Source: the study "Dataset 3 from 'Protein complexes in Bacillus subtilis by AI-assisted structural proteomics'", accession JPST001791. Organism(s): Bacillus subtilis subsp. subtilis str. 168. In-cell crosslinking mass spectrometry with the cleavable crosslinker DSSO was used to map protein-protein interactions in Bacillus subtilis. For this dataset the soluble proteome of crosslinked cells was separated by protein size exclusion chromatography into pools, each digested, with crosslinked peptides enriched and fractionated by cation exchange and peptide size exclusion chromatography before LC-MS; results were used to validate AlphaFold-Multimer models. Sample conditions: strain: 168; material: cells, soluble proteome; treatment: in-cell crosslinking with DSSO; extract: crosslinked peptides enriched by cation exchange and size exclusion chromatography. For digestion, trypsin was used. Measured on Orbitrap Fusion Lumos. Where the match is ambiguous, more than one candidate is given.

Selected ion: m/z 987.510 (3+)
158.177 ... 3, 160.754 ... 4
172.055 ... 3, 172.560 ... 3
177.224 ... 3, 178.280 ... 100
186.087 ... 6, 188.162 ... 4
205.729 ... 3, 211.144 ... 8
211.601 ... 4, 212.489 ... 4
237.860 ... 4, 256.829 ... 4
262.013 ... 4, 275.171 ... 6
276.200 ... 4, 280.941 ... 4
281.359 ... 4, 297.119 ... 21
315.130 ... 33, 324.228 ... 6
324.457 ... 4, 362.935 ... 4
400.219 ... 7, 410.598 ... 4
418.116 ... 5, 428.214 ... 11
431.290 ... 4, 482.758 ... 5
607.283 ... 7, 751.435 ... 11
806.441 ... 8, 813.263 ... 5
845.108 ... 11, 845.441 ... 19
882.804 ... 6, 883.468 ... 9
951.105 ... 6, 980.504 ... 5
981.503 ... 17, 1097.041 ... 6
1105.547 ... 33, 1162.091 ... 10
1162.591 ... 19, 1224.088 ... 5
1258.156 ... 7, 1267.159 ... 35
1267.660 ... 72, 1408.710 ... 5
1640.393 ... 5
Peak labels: 275.171 (y2); 297.119 (b3-18); 315.130 (b3); 324.228 (LPL internal); 400.219 (y4-17); 428.214 (b4); 607.283 (PDHSAV internal); 751.435 (b7); 806.441 (y7); 882.804 (y24(3+)); 981.503 (p-18(3+)); 1097.041 (y20-17(2+)); 1105.547 (y20(2+)); 1162.091 (y21(2+)); 1162.591 (y21(2+) M+1); 1258.156 (y23-18(2+)); 1267.159 (y23(2+)); 1267.660 (y23(2+) M+1)
Putative IDs:
- EGQLPLLPDHSAVVFDEGHLLEFAAQK	toss-up
Neutral mass: 2959.508 Da